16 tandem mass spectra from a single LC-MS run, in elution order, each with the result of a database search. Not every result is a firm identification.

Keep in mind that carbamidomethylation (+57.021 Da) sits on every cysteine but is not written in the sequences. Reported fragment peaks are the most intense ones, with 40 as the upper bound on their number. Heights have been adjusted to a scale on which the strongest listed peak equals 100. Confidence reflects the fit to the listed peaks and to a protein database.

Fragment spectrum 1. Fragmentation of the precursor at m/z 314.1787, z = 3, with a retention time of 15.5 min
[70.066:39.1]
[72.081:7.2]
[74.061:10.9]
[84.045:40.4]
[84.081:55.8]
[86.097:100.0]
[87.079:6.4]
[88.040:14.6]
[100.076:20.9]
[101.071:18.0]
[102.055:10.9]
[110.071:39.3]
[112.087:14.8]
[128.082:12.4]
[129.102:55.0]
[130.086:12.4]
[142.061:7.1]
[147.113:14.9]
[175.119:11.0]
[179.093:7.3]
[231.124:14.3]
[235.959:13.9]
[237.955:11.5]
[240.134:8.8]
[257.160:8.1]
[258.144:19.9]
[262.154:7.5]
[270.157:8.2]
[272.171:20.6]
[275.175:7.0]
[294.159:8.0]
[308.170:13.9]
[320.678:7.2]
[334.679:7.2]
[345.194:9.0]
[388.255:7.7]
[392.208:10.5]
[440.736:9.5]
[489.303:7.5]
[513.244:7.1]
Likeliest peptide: DKHATLQK, 75%
Explained peaks: 74.061 [y1 2+]; 84.045 [imm Q-NH3]; 84.081 [imm K-NH3]; 86.097 [imm L/I]; 88.040 [a1]; 101.071 [imm Q]; 110.071 [imm H]; 129.102 [y1-H2O]; 130.086 [y1-NH3]; 147.113 [y1]; 257.160 [y2-H2O]; 258.144 [y2-NH3]; 275.175 [y2]; 388.255 [y3]; 489.303 [y4]

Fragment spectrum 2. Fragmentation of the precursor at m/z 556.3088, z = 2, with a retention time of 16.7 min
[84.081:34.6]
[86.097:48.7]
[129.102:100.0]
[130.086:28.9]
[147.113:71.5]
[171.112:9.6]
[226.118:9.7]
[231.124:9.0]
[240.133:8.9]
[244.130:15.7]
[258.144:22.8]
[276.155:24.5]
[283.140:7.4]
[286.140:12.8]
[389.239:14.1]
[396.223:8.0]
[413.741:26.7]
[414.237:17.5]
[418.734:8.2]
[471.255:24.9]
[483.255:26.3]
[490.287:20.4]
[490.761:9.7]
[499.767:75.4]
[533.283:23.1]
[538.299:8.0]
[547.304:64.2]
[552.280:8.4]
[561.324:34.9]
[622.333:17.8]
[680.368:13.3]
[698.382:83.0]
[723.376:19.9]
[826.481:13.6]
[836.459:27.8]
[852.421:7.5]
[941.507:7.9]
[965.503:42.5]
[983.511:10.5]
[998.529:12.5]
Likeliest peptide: LGDKHATLQ(+0.98)K, 99%
Explained peaks: 84.081 [imm K-NH3]; 86.097 [imm L/I]; 129.102 [y1-H2O]; 130.086 [y1-NH3]; 147.113 [y1]; 171.112 [b2]; 244.130 [int. DK]; 258.144 [a3]; 276.155 [y2]; 286.140 [b3]; 389.239 [y3]; 396.223 [b4-H2O]; 413.741 [y7 2+]; 414.237 [b4]; 418.734 [b8 2+]; 471.255 [y8 2+]; 483.255 [b9 2+]; 490.287 [y4]; 490.761 [y9-H2O 2+]; 499.767 [y9 2+]; 533.283 [b5-H2O]; 547.304 [parent-H2O 2+]; 561.324 [y5]; 622.333 [b6]; 680.368 [y6-H2O]; 698.382 [y6]; 723.376 [b7]; 826.481 [y7]; 836.459 [b8]; 941.507 [y8]; 965.503 [b9]; 998.529 [y9]

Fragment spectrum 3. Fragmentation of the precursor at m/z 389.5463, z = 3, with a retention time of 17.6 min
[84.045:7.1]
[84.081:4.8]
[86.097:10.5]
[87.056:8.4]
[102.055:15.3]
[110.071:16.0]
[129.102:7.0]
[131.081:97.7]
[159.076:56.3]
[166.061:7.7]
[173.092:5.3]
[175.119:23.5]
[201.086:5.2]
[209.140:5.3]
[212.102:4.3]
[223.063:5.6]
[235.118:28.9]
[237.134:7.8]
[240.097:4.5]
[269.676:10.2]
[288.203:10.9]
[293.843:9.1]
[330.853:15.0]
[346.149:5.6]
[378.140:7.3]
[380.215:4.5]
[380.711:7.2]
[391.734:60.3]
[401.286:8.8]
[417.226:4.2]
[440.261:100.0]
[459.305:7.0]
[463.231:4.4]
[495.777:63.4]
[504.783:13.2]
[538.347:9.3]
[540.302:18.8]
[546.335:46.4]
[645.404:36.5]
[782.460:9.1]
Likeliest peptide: SAEPHVSGVKR, 99%
Explained peaks: 84.045 [imm E-H2O]; 84.081 [imm K-NH3]; 102.055 [imm E]; 110.071 [imm H]; 131.081 [a2]; 159.076 [b2]; 173.092 [int. AE-CO]; 175.119 [y1]; 201.086 [int. AE]; 209.140 [int. HV-CO]; 235.118 [int. PH]; 237.134 [int. HV]; 293.843 [y8 3+]; 391.734 [y7 2+]; 440.261 [y8 2+]; 459.305 [y4]; 463.231 [int. EPHV]; 495.777 [y9-H2O 2+]; 504.783 [y9 2+]; 540.302 [y10 2+]; 546.335 [y5]; 645.404 [y6]; 782.460 [y7]

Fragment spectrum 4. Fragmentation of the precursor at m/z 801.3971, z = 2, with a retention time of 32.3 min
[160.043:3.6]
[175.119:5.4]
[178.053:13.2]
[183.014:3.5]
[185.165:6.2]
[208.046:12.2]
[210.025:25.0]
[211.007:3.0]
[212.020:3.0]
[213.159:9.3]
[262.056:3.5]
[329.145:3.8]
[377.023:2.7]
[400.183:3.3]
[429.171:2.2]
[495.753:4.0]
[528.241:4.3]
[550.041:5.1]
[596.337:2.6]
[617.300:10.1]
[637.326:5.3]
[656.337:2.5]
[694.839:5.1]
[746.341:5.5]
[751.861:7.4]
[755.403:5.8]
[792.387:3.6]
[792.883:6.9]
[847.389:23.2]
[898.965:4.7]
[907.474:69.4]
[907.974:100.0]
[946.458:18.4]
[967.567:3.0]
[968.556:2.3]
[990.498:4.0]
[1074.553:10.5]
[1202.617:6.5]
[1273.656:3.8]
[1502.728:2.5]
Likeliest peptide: VNDAQKVTEGQQER, 99%
Explained peaks: 175.119 [y1]; 329.145 [b3]; 400.183 [b4]; 429.171 [int. NDAQ]; 528.241 [b5]; 617.300 [y5]; 637.326 [y11 2+]; 656.337 [b6]; 694.839 [y12 2+]; 746.341 [y6]; 751.861 [y13 2+]; 755.403 [b7]; 792.387 [parent-H2O 2+]; 792.883 [parent-NH3 2+]; 847.389 [y7]; 946.458 [y8]; 1074.553 [y9]; 1202.617 [y10]; 1273.656 [y11]; 1502.728 [y13]

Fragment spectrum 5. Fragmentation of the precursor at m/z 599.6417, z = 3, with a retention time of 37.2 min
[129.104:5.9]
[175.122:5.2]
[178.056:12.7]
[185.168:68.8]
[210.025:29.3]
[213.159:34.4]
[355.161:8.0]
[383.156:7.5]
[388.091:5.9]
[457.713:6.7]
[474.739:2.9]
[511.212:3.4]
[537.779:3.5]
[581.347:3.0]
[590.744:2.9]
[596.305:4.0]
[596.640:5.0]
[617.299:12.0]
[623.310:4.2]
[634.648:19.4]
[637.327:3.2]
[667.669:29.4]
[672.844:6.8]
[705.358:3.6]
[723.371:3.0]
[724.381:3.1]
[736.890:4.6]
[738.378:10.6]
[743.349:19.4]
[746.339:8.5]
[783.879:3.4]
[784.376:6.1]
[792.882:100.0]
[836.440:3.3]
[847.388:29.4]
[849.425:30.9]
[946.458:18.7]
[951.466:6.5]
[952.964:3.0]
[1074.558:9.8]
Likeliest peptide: VLVN(-17.03)DAQKVTEGQQER, 70%
Explained peaks: 213.159 [b2]; 383.156 [int. VN(-17.03)DA]; 537.779 [y9 2+]; 617.299 [y5]; 637.327 [y11 2+]; 705.358 [b7-H2O]; 723.371 [b7]; 738.378 [b14-H2O 2+]; 743.349 [y13 2+]; 746.339 [y6]; 783.879 [y14-H2O 2+]; 784.376 [y14-NH3 2+]; 792.882 [y14 2+]; 847.388 [y7]; 849.425 [y15 2+]; 946.458 [y8]; 1074.558 [y9]

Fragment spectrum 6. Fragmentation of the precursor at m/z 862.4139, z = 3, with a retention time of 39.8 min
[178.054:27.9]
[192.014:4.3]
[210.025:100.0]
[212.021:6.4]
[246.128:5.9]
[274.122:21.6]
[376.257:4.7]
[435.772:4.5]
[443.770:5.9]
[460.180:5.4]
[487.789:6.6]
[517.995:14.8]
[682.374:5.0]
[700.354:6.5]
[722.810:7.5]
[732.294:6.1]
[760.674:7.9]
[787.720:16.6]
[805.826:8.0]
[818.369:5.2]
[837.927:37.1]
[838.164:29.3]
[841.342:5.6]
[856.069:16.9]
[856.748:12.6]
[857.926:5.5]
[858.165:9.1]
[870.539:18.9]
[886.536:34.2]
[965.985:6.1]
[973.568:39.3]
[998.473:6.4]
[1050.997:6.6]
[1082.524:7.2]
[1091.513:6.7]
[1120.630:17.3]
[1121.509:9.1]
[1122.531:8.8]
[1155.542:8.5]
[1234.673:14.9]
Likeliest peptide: LCEGKEGSQCAENFSPNLSVTKK selected as M+2, 90%
Explained peaks: 246.128 [a2]; 274.122 [b2]; 376.257 [y3]; 443.770 [y8 2+]; 460.180 [b4]; 682.374 [y12 2+]; 732.294 [b13 2+]; 805.826 [b14 2+]; 856.069 [parent-NH3 3+]; 886.536 [y8]; 973.568 [y9]; 998.473 [y18 2+]; 1082.524 [y20-NH3 2+]; 1120.630 [y10]; 1155.542 [y21 2+]; 1234.673 [y11]

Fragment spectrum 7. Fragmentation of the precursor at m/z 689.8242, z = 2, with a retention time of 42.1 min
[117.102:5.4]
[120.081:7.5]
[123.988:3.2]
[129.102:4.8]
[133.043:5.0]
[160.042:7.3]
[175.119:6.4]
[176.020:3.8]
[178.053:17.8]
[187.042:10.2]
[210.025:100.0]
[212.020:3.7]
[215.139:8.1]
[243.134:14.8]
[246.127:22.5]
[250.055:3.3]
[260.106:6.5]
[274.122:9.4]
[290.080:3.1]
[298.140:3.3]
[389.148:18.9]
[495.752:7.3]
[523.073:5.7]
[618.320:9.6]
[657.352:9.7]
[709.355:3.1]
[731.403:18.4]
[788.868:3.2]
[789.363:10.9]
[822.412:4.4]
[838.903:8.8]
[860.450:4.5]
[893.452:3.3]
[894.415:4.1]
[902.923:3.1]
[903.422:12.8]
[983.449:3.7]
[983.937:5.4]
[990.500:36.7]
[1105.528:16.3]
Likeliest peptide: CLDPAQQN(+0.98)LYR, 40%; else CLDPAQQ(+0.98)NLYR, 30%; else CLDPAQ(+0.98)QNLYR, 25%
Explained peaks under the best match: 133.043 [a1]; 175.119 [y1]; 246.127 [a2]; 274.122 [b2]; 389.148 [b3]; 495.752 [y8 2+]; 822.412 [y6]; 893.452 [y7]; 990.500 [y8]; 1105.528 [y9]

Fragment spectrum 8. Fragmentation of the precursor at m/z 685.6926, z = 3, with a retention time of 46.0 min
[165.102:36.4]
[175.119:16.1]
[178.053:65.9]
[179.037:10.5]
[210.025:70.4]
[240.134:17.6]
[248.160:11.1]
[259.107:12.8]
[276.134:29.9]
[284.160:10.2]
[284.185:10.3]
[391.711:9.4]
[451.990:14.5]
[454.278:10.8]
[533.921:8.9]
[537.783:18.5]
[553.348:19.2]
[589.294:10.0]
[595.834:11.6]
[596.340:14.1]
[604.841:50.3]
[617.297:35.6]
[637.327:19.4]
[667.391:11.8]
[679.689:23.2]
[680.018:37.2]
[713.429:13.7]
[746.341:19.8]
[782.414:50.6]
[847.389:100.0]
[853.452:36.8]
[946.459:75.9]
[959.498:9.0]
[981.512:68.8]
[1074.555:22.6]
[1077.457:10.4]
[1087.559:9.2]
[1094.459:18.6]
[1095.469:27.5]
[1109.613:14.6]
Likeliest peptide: (+27.99)-GRVLVNDAQKVTEGQQER, 45%
Explained peaks: 175.119 [y1]; 391.711 [b7 2+]; 454.278 [b4]; 537.783 [y9 2+]; 553.348 [b5]; 595.834 [b11-H2O 2+]; 596.340 [b11-H2O 2+ 13C]; 604.841 [b11 2+]; 617.297 [y5]; 637.327 [y11 2+]; 667.391 [b6]; 679.689 [parent-H2O 3+]; 680.018 [parent-NH3 3+]; 746.341 [y6]; 782.414 [b7]; 847.389 [y7]; 853.452 [b8]; 946.459 [y8]; 981.512 [b9]; 1074.555 [y9]; 1109.613 [b10]

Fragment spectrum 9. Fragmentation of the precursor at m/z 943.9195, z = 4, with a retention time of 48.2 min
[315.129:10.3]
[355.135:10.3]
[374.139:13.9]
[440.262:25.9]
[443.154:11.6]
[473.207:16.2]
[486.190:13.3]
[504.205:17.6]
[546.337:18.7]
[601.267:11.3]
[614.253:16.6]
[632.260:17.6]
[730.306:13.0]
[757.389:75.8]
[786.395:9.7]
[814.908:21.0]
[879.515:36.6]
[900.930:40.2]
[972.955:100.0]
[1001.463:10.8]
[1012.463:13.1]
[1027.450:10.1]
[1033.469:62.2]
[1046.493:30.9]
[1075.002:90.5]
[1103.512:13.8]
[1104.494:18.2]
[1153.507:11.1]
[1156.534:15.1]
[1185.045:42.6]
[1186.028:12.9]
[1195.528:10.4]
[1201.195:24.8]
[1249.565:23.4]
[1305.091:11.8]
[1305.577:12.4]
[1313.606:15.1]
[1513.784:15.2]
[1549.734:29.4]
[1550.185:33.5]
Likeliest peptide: unassigned

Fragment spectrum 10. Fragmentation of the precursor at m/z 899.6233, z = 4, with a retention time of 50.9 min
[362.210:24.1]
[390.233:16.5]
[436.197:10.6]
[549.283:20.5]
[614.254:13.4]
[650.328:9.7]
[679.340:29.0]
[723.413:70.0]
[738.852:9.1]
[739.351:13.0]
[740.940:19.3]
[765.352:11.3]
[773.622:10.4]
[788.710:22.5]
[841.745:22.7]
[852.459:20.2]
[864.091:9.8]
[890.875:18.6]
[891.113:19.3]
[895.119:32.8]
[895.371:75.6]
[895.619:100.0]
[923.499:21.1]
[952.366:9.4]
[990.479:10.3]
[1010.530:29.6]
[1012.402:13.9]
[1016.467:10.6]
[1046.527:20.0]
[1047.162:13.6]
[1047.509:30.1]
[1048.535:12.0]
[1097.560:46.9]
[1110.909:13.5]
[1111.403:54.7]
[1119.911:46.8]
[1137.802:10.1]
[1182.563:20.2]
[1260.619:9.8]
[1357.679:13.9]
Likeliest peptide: QGSGSSQPMEVQEGYGFGSGDDPYSSAEPHVSGVK with a calcium ion in place of two protons (+37.947 Da) (unlocalised), 40%
Explained peaks: 362.210 [y7 2+]; 390.233 [y4]; 549.283 [y11 2+]; 614.254 [b7-H2O]; 679.340 [y13 2+]; 723.413 [y7]; 852.459 [y8]; 895.119 [parent-H2O 4+]; 895.371 [parent-NH3 4+]; 895.619 [parent-NH3 4+ 13C]; 923.499 [y9]; 1010.530 [y10]; 1097.560 [y11]; 1260.619 [y12]; 1357.679 [y13]

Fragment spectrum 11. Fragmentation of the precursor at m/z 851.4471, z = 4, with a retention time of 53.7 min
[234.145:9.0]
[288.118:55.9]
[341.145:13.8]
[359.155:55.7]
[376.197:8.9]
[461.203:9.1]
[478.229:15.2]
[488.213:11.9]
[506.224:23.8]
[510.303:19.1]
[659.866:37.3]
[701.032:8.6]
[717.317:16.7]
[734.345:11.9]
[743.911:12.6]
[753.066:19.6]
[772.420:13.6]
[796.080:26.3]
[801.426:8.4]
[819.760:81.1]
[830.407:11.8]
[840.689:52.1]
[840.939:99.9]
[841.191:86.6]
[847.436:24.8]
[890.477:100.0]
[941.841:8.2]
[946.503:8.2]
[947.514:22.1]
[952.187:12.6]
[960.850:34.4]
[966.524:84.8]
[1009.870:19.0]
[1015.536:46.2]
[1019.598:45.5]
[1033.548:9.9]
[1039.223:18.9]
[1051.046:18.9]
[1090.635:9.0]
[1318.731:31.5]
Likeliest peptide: SAEAFGK(+43.01)IVAERPGTNSTGPAPMAPPRAPGPLSK, 40%
Explained peaks: 234.145 [y2]; 288.118 [b3]; 341.145 [b4-H2O]; 359.155 [b4]; 376.197 [int. FGK(+43.01)]; 478.229 [a5]; 488.213 [b5-H2O]; 506.224 [b5]; 510.303 [y10 2+]; 659.866 [y13 2+]; 701.032 [y22 3+]; 717.317 [b7-NH3]; 734.345 [b7]; 743.911 [y15 2+]; 753.066 [y23 3+]; 772.420 [y16 2+]; 796.080 [y24 3+]; 819.760 [y25 3+]; 830.407 [b8-NH3]; 847.436 [b8]; 890.477 [y27 3+]; 946.503 [b9]; 947.514 [y28 3+]; 966.524 [y29 3+]; 1015.536 [y30 3+]; 1019.598 [y10]; 1039.223 [y31 3+]; 1051.046 [y22 2+]; 1090.635 [y11]; 1318.731 [y13]

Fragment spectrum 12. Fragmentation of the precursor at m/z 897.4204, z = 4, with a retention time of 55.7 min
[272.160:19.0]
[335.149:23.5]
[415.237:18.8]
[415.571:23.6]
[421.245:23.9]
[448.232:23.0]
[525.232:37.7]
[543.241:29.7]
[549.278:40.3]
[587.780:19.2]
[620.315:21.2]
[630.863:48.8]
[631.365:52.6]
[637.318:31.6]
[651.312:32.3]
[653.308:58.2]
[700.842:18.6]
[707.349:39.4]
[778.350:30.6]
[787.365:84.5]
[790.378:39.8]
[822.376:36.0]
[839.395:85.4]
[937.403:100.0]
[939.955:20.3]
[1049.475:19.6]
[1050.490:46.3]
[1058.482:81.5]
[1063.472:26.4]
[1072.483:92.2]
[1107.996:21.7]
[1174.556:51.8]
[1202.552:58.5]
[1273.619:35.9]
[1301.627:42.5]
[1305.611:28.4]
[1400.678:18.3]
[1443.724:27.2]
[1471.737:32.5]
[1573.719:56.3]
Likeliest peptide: unidentified

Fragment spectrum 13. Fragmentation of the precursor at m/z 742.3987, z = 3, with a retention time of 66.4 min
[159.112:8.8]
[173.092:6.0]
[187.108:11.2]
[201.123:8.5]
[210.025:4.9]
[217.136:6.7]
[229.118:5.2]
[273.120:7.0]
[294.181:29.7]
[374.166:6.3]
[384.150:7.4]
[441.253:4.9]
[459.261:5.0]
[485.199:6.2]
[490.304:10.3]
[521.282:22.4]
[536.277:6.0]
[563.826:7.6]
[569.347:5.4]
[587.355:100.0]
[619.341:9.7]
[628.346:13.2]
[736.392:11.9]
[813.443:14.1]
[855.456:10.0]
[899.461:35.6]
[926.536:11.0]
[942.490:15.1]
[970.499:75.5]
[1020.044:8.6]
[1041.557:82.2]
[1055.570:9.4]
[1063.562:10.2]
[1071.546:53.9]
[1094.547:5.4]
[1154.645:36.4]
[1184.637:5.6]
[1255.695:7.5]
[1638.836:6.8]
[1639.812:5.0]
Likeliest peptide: VSLERLDLDLTAD(-18.01)SQPPVFK, 55%; else VSLERLDLDLTADS(-18.01)QPPVFK, 30%
Explained peaks under the best match: 159.112 [a2]; 173.092 [int. TA]; 187.108 [b2]; 201.123 [int. SL]; 229.118 [int. LD]; 294.181 [y2]; 384.150 [int. AD(-18.01)SQ]; 490.304 [y4]; 521.282 [b9 2+]; 536.277 [y10 2+]; 587.355 [y5]; 619.341 [b11-H2O 2+]; 628.346 [b11 2+]; 736.392 [parent-H2O 3+]; 813.443 [b7]; 899.461 [y8]; 926.536 [b8]; 970.499 [y9]; 1020.044 [y18 2+]; 1041.557 [b9]; 1063.562 [y19 2+]; 1071.546 [y10]; 1154.645 [b10]; 1184.637 [y11]; 1255.695 [b11]; 1638.836 [b15]

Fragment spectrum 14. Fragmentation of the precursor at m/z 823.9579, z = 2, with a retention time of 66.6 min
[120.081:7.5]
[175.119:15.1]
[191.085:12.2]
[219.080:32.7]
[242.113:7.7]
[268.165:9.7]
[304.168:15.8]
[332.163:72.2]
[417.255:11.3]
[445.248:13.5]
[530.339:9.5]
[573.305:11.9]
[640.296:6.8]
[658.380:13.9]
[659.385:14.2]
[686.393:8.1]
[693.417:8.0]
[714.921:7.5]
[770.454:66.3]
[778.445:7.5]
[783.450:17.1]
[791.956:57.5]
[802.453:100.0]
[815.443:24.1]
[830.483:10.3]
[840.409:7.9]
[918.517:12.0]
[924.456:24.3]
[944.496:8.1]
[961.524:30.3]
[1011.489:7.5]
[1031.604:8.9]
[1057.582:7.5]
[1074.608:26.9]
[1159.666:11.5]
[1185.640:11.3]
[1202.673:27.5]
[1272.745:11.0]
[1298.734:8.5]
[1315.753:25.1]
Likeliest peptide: M(+15.99)AILQIMK(+43.01)ELNKR, 90%
Explained peaks: 175.119 [y1]; 191.085 [a2]; 219.080 [b2]; 268.165 [b3-CH4SO]; 304.168 [a3]; 332.163 [b3]; 417.255 [y3]; 445.248 [b4]; 530.339 [y4]; 573.305 [b5]; 658.380 [y10 2+]; 659.385 [y5]; 686.393 [b6]; 714.921 [y11 2+]; 791.956 [parent-CH4SO 2+]; 815.443 [parent-NH3 2+]; 830.483 [y6]; 944.496 [y7-NH3]; 961.524 [y7]; 1057.582 [y8-NH3]; 1074.608 [y8]; 1185.640 [y9-NH3]; 1202.673 [y9]; 1298.734 [y10-NH3]; 1315.753 [y10]

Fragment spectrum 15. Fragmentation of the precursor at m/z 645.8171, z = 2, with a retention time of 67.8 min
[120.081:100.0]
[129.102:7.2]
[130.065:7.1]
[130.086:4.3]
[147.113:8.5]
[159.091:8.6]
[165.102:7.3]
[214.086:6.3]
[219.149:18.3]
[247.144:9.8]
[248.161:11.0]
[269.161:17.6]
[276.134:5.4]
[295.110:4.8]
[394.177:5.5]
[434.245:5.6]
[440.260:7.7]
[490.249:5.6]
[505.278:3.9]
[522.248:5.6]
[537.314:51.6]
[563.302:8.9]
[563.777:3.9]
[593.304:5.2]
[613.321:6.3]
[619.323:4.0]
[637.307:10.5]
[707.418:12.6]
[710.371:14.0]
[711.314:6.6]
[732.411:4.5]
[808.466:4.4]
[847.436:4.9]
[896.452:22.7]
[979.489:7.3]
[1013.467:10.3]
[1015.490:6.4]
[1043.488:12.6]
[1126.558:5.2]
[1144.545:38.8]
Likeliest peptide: VFM(+15.99)WFSDITK selected as M+1, 99%
Explained peaks: 120.081 [imm F]; 129.102 [y1-H2O]; 130.086 [y1-NH3]; 147.113 [y1]; 159.091 [imm W]; 219.149 [a2]; 247.144 [b2]; 248.161 [y2]; 295.110 [int. FM(+15.99)]; 394.177 [b3]; 490.249 [y8-CH4SO 2+]; 522.248 [y8 2+]; 563.302 [y5]; 710.371 [y6]; 896.452 [y7]; 979.489 [y8-CH4SO]; 1043.488 [y8]; 1126.558 [y9-CH4SO]

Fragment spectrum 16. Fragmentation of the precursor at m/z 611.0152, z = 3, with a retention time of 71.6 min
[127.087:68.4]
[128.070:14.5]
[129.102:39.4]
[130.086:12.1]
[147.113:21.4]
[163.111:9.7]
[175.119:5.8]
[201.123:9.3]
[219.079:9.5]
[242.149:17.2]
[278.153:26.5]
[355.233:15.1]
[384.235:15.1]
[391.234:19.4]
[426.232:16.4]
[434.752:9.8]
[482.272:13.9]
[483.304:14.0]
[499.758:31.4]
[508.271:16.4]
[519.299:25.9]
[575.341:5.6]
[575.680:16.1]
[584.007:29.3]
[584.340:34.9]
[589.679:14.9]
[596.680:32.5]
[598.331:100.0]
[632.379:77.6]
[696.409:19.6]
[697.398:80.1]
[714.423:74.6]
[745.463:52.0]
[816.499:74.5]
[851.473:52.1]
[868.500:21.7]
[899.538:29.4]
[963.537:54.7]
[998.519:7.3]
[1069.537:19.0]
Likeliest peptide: RVQVDVK(+43.01)M(+15.99)AILQIMK, 90%
Explained peaks: 129.102 [y1-H2O]; 130.086 [y1-NH3]; 147.113 [y1]; 219.079 [int. M(+15.99)A]; 242.149 [int. LQ]; 278.153 [y2]; 355.233 [int. ILQ]; 384.235 [b3]; 391.234 [y3]; 434.752 [b7 2+]; 482.272 [y8 2+]; 483.304 [b4]; 499.758 [b8-NH3 2+]; 508.271 [b8 2+]; 519.299 [y4]; 589.679 [parent-CH4SO 3+]; 598.331 [b5]; 632.379 [y5]; 697.398 [b6]; 745.463 [y6]; 816.499 [y7]; 851.473 [b7-NH3]; 868.500 [b7]; 899.538 [y8-CH4SO]; 963.537 [y8]; 1069.537 [b9-NH3]

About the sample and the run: Taxon: Homo sapiens. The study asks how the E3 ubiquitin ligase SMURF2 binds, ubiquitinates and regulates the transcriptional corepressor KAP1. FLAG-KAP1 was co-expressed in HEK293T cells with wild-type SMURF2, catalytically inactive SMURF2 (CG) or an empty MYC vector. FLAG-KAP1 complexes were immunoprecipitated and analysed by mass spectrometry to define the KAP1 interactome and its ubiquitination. HEK293T cells co-transfected (PEI); NP-40 lysis; anti-FLAG (or anti-MYC) immunoprecipitation; urea elution; LC-MS/MS on Q Exactive; Proteome Discoverer searches including GlyGly (ubiquitin remnant) and phospho modifications. Digestion of the proteins employed trypsin. Data were collected with HCD fragmentation on Q Exactive.